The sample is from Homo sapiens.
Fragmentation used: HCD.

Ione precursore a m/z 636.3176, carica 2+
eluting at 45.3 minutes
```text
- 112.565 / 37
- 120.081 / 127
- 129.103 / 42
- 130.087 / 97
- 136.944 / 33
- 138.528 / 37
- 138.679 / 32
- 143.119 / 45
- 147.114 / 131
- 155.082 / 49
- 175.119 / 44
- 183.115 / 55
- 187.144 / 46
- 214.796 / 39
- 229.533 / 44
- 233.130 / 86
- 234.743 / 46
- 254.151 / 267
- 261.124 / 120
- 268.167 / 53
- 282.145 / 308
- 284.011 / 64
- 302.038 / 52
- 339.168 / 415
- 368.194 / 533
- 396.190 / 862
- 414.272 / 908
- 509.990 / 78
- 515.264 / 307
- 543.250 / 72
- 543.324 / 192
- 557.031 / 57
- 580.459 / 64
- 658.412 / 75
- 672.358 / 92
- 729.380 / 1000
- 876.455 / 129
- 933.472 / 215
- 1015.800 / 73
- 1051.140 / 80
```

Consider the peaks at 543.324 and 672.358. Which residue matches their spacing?
gap=129.034; residue=glutamate (E); residue mass=129.043

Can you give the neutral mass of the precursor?
1270.621 Da; that is (m/z − 1.00728) times 2.

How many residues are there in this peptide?
13 residues in total.

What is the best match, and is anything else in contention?
[-17.0265]-QGIGGFGEEPGIK
Match confidence: almost certain, 99%

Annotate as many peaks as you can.
120.081 is immonium F, 129.103 is y1-H2O, 130.087 is y1-NH3, 147.114 is y1, 155.082 is internal PG, 254.151 is a3, 268.167 is internal PGI, 282.145 is b3, 339.168 is b4, 368.194 is a5, 396.190 is b5, 414.272 is y4, 543.324 is y5, 672.358 is y6, 729.380 is y7, 876.455 is y8, 933.472 is y9

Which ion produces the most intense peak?
Peak at m/z 729.380, assigned y7: the last 7 residues (GEEPGIK), charge 1+.